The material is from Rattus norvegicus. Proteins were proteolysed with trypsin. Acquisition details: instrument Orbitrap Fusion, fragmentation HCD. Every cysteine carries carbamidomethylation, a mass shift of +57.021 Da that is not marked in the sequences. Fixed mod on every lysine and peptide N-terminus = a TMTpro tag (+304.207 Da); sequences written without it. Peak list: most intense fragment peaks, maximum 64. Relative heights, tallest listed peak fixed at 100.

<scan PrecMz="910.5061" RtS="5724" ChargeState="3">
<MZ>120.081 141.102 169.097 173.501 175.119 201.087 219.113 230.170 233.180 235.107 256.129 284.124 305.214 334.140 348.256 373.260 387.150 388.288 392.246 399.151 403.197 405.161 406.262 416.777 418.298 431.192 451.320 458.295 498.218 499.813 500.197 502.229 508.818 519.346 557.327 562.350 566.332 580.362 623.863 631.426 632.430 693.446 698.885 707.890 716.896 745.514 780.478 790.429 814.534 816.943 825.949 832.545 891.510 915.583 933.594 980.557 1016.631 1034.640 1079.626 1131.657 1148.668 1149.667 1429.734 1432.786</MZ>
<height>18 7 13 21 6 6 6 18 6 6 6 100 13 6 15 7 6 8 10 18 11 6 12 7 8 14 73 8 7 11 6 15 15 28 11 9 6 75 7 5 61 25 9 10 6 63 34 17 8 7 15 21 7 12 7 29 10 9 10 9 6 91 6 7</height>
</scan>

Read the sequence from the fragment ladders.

The 3+ precursor at m/z 910.5061 corresponds to a neutral mass of 2728.496 Da.

From the C-terminus, the y series, with water plus one proton (19.018) as its origin:
y1 451.320: +432.302 = K(+304.21)
y2 580.362: +129.042 = E
y3 693.446: +113.084 = L/I
y4 780.478: +87.032 = S
y6 980.557: +200.079 = maybe A + E; order not shown
y7 1079.626: +99.069 = V
Beyond the last y ion, up to the whole peptide (MH+): 1649.88 = residues left unassigned

With a proton (1.007) as the starting point, the b ladder from the N-terminus reads:
b1 406.262: +405.255 = T with the terminal +304.21
b2 519.346: +113.084 = L/I
b3 632.430: +113.084 = L/I
b4 745.514: +113.084 = L/I
b5 832.545: +87.031 = S
b6 933.594: +101.049 = T
b7 1034.640: +101.046 = T
b8 1149.667: +115.027 = D
b(n) 1432.786: +283.119 = maybe P + W; order not shown

From b 1432.786, y 1079.626 and the neutral mass: 218.10 = maybe A + F; order not shown

Result: TLLLSTTD<gap 283.119><gap 218.10>V<gap 200.079>SLEK, incomplete where a mass is shown. I and L are not distinguished.

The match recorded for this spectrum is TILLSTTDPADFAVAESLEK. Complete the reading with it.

283.119 Da is PAD, whose residues add up to 283.117.
218.10 Da is FA, whose residues add up to 218.106.
200.079 Da is AE, whose residues add up to 200.080.
The whole peptide comes to 2728.503 Da, against 2728.496 measured.

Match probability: 0.99
Peak identities: 120.08 F immonium; 141.10 internal PA-CO; 169.10 internal PA; 201.09 internal AE; 219.11 internal FA; 284.12 internal DPA; 305.21 intact tag; 334.14 internal ADF; 399.15 internal DPAD; 405.16 internal STTD; 406.26 b_1; 431.19 internal PADF; 451.32 y_1; 502.23 internal PADFA; 519.35 b_2; 562.35 y_2-H2O; 580.36 y_2; 632.43 b_3; 693.45 y_3; 745.51 b_4; 780.48 y_4; 814.53 b_5-H2O; 832.55 b_5; 891.51 y_5-H2O; 915.58 b_6-H2O; 933.59 b_6; 980.56 y_6; 1016.63 b_7-H2O; 1034.64 b_7; 1079.63 y_7; 1131.66 b_8-H2O; 1149.67 b_8; 1432.79 b_11